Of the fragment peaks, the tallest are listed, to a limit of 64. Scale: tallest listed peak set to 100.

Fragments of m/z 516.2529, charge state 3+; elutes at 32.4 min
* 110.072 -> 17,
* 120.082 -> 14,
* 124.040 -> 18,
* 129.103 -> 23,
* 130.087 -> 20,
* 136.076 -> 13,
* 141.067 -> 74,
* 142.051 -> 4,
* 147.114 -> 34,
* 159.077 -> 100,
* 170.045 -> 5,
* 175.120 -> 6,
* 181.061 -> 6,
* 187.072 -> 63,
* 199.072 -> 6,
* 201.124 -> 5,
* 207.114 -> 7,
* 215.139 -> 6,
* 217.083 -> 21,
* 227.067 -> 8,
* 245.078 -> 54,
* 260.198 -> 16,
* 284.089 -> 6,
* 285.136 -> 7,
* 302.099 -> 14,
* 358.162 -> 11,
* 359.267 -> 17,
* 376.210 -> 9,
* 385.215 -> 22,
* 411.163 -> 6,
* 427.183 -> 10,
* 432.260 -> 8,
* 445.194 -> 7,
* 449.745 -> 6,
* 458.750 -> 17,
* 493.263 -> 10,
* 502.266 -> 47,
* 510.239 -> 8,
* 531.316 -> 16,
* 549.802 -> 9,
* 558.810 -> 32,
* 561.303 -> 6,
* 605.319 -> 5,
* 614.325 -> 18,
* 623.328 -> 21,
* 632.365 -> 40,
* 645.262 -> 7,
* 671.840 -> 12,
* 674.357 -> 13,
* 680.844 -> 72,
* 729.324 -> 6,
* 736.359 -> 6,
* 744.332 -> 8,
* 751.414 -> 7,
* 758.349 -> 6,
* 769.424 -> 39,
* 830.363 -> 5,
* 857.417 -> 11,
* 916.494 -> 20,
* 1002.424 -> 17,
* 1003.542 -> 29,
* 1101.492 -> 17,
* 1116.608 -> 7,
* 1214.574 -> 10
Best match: GEDELSFHTGDVLK
Assignment confidence: 0.99
Alternatives: none
Calculated mass: 1545.7311 Da; Precursor mass error: +3.7 ppm; Taxon: Homo sapiens; Order not fixed by the main ion series: G1-E2, G10-D11
Peak assignments:
110.07 immonium H
120.08 immonium F
129.10 y1-H2O
130.09 y1-NH3
147.11 y1
159.08 a2
187.07 b2
201.12 LS internal
217.08 ED-CO internal
227.07 ED-H2O internal
245.08 ED internal
260.20 y2
284.09 b3-H2O
285.14 FH internal
302.10 b3
358.16 DEL internal
359.27 y3
376.21 y7-H2O²⁺
385.22 y7²⁺
411.16 HTGD internal
445.19 DELS internal
449.75 y8-H2O²⁺
458.75 y8²⁺
493.26 y9-H2O²⁺
502.27 y9²⁺
531.32 y5
549.80 y10-H2O²⁺
558.81 y10²⁺
614.33 y11-H2O²⁺
623.33 y11²⁺
632.37 y6
671.84 y12-H2O²⁺
680.84 y12²⁺
736.36 y13-H2O²⁺
751.41 y7-H2O
769.42 y7
916.49 y8
1116.61 y10

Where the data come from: The material is from Homo sapiens. Frag. method: HCD.